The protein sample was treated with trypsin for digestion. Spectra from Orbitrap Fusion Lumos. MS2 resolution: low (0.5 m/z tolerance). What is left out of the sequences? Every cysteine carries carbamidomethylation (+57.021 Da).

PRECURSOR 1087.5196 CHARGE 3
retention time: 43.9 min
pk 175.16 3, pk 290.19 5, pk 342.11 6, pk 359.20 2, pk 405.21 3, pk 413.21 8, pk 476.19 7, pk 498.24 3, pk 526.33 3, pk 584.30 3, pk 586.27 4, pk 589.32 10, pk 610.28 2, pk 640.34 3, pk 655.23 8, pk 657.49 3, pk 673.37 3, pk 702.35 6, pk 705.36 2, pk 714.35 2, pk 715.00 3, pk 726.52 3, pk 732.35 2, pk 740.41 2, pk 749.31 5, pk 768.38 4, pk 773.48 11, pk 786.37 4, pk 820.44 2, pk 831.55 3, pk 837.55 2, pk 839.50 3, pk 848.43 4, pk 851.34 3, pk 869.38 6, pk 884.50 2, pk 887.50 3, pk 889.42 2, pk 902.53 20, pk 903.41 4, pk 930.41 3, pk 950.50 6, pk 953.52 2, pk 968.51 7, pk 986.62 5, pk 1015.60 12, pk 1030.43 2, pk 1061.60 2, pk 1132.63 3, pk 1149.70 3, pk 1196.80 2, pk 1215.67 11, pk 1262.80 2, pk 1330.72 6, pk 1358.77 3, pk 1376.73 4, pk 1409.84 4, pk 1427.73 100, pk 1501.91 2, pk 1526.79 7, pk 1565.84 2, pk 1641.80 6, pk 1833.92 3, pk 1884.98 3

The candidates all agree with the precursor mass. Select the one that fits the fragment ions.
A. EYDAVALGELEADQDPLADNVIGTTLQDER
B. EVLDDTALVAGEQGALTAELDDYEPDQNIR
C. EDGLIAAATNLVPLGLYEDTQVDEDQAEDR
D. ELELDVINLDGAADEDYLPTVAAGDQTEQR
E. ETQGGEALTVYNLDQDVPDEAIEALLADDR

Option: E; peptide: ETQGGEALTVYNLDQDVPDEAIEALLADDR.

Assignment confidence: 0.99
Fragment assignments: 175.16 y1, 290.19 y2, 405.21 y3, 476.19 y4, 589.32 y5, 702.35 y6, 773.48 y7, 902.53 y8, 1015.60 y9, 1215.67 y11, 1330.72 y12, 1427.73 y13, 714.35 y13++, 1526.79 y14, 1641.80 y15, 1884.98 y17, 359.20 b3, 673.37 b7, 786.37 b8, 887.50 b9, 986.62 b10, 1149.70 b11, 1376.73 b13, 1833.92 b17, 884.50 y8-H2O, 342.11 b3-NH3, 584.30 b6-H2O, 655.23 b7-H2O, 768.38 b8-H2O, 869.38 b9-H2O, 968.51 b10-H2O, 1132.63 b11-NH3, 1358.77 b13-H2O, 903.41 y8 M+1